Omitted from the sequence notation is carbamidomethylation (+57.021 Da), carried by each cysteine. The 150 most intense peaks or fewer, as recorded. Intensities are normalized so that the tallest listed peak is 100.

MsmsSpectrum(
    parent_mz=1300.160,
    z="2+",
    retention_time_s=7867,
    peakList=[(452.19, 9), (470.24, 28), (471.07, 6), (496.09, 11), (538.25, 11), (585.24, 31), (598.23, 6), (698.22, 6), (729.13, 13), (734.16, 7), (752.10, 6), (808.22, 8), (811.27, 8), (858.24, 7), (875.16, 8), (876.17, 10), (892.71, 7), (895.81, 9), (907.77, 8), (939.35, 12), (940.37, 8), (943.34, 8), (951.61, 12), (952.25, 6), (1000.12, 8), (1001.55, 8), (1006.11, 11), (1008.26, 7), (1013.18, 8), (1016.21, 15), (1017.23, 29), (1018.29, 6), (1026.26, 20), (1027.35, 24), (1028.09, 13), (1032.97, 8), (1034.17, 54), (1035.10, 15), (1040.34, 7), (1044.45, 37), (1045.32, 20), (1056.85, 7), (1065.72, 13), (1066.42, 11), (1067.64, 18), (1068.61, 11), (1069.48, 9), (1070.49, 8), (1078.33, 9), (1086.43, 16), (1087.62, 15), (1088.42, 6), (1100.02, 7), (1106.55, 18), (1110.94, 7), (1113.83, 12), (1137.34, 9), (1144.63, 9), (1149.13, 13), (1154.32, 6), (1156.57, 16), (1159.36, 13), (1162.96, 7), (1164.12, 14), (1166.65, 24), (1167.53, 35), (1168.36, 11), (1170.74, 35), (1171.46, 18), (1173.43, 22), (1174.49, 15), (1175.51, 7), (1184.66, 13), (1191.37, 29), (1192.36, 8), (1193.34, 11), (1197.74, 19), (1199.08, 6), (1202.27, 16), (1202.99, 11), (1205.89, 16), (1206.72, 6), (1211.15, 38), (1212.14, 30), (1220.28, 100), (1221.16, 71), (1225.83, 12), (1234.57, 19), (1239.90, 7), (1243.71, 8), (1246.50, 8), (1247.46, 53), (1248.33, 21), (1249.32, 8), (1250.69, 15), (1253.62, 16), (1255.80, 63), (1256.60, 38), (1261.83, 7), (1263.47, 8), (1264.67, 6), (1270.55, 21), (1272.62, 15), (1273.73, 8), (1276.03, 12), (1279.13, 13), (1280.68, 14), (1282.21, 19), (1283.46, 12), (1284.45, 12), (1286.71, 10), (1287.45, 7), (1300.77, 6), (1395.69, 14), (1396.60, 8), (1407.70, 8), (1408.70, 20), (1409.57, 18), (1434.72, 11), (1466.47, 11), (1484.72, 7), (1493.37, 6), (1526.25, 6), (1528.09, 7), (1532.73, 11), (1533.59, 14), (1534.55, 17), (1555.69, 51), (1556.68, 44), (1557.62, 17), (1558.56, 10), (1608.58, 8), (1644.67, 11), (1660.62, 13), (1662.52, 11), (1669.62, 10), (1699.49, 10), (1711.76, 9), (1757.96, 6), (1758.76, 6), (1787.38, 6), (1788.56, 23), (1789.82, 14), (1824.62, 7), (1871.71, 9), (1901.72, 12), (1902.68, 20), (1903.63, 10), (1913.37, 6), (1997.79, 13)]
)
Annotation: y14 1555.69; y14+i 1556.68; b10 1044.45; y6 585.24; b11 1191.37; y5 470.24; b10-NH3 1027.35; y11 1166.65; b11-H2O 1173.43; b10+i 1045.32; y13 1408.70; y13+i 1409.57; y10 1067.64; b7 729.13; b15 1660.62; y9 939.35; b14 1532.73; y10+i 1068.61; y5-H2O 452.19; y8 811.27; y9+i 940.37; b11+i 1192.36; b12-H2O 1287.45; y5+i 471.07; y7 698.22
Top candidate: INAEDSVDSIFNQVQQILDPLVAA (prob. 0.90)
Molecular formula: C114H183N29O40
Monoisotopic mass: 2598.3177 Da
Backbone bonds with an ion: 10 of 23
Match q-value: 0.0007
Residues whose order the peaks leave open: I1-V7, D8-I10, N12-Q13, P20-A24

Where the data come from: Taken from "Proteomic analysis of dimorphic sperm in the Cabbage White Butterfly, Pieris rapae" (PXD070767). Sample from Pieris rapae rapae. Sperm from ejaculatory duct separated by panning in PBS with protease inhibitor, pelleted; tryptic peptides on 50 cm PepMap C18, 240 min gradient, Orbitrap Fusion Lumos DDA positive mode, CID MS2; label-free quantification in Proteome Discoverer 2.4. Sample details: health: wild-caught adult male. The digestion used trypsin. Spectra were recorded on Orbitrap Fusion Lumos using CID fragmentation. Low-resolution MS/MS; allow 0.5 m/z on fragment masses.